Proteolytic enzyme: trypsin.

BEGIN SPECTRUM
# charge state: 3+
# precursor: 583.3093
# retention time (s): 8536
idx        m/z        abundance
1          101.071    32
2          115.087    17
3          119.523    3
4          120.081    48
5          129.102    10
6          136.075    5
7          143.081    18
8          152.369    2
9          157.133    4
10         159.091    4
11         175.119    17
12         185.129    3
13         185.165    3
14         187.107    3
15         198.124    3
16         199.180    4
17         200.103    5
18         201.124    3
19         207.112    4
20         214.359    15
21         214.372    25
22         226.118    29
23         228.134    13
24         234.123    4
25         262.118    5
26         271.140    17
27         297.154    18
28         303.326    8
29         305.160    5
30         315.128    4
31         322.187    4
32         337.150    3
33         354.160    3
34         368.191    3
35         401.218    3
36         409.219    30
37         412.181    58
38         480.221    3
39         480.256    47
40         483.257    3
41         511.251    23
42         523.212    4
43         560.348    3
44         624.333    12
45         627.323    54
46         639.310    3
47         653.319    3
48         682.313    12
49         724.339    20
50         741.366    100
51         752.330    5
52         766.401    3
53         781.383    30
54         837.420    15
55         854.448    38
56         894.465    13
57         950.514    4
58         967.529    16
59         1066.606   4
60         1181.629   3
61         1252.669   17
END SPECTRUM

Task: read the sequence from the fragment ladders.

The 3+ precursor ion, m/z 583.3093, has neutral mass 1746.906 Da.

y series from the C-terminal end, starting value H2O + H+ (19.018):
y1 175.119: +156.101 = R
y2 322.187: +147.068 = F
y3 409.219: +87.032 = S
y4 480.256: +71.037 = A
y5 627.323: +147.067 = F
y6 741.366: +114.043 = N
y7 854.448: +113.082 = L/I
y8 967.529: +113.081 = L/I
y9 1066.606: +99.077 = V
y10 1181.629: +115.023 = D
y11 1252.669: +71.040 = A
Delta mass, final y ion to intact peptide (MH+): 495.24 = unidentified residues

b ions, from the N-terminus, starting at a proton (1.007):
b2 143.081: +142.074 = a gap consistent with A + A
b3 271.140: +128.059 = Q
b4 368.191: +97.051 = P
b(n) 682.313: +314.122 = a gap that fits Q + W (order open)
b(n) 781.383: +99.070 = V
b(n) 894.465: +113.082 = L/I

From b 368.191, y 1252.669 and the neutral mass: 128.06 = Q

Putting the steps together: {142.074}QPQADVLLNFASFR. This is not a full sequence. L stands for leucine or isoleucine, which have the same mass.

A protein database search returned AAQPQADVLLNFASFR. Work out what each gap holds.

142.074 = AA (calculated 142.074)
Calculated mass 1746.905 Da; observed 1746.906 Da.

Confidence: high, 99%
Marked peaks: 175.12: y1 | 322.19: y2 | 409.22: y3 | 480.26: y4 | 627.32: y5 | 741.37: y6 | 854.45: y7 | 967.53: y8 | 1066.61: y9 | 1181.63: y10 | 1252.67: y11 | 143.08: b2 | 271.14: b3 | 368.19: b4 | 682.31: b7 | 781.38: b8 | 894.47: b9 | 305.16: y2-NH3 | 724.34: y6-NH3 | 837.42: y7-NH3 | 950.51: y8-NH3 | 115.09: a2 | 198.12: internal QP-CO | 200.10: internal AQ | 226.12: internal QP | 228.13: internal LN | 234.12: internal NF-CO | 262.12: internal NF | 297.15: internal AQP | 315.13: internal QAD | 412.18: internal PQAD | 511.25: internal PQADV | 624.33: internal PQADVL | 101.07: imm. Q | 120.08: imm. F